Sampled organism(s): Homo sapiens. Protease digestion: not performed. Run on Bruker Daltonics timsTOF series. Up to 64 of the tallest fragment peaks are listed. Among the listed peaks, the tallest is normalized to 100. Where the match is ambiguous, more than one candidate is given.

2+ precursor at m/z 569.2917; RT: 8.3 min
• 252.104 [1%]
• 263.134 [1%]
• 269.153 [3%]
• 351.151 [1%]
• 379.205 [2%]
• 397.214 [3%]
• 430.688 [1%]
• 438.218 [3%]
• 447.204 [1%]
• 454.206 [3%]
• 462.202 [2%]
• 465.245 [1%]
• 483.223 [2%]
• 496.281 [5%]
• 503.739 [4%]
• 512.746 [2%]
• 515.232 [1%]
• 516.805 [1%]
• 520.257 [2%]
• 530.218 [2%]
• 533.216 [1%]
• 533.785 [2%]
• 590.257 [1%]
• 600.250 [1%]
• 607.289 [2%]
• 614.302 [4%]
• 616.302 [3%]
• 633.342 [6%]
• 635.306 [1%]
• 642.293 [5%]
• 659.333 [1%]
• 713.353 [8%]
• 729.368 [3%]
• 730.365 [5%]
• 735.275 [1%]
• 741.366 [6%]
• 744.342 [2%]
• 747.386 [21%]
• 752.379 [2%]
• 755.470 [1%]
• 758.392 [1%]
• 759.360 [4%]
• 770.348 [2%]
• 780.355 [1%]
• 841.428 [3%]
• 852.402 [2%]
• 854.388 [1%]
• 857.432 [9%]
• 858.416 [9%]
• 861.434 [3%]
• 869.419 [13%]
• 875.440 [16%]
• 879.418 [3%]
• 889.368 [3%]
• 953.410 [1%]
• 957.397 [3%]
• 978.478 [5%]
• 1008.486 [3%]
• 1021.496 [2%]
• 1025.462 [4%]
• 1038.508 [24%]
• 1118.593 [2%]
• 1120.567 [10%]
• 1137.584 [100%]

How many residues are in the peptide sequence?
9 residues long.

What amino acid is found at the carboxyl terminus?
L/I = leucine or isoleucine.

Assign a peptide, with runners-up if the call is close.
VYQNHVQHL (firm)

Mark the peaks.
263.134 b2, 269.153 y2, 379.205 y3-18, 397.214 y3, 438.218 y7^2, 496.281 y4, 503.739 b8^2, 614.302 a5, 616.302 y5-17, 633.342 y5, 642.293 b5, 730.365 y6-17, 741.366 b6, 747.386 y6, 841.428 a7, 852.402 b7-17, 858.416 y7-17, 869.419 b7, 875.440 y7, 1021.496 y8-17, 1038.508 y8, 1137.584 precursor

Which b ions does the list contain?
b2, b5, b6, b7 and b8.

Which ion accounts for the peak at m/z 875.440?
At m/z 875.440: y7, corresponding to the last 7 residues (QNHVQHL), charge 1+.

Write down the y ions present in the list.
y2, y3, y4, y5, y6, y7 and y8.

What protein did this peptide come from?
Rho GTPase-activating protein 5 (ARHGAP5, Q13017), residues 413 to 421.